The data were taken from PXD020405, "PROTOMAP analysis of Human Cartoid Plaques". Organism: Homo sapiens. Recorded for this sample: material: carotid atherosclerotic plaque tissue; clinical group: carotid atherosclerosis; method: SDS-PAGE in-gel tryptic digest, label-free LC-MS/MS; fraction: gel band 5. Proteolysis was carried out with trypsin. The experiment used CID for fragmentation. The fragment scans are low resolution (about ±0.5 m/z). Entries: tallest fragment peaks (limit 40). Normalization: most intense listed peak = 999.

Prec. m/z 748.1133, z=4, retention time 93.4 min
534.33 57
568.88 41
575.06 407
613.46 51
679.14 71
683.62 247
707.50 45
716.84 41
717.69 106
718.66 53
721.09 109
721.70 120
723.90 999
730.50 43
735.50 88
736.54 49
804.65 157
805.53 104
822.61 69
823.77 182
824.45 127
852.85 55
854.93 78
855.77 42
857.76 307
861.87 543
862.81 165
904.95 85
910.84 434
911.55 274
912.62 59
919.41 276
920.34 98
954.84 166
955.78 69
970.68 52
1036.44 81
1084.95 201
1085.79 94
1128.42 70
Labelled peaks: -
Match: no reliable match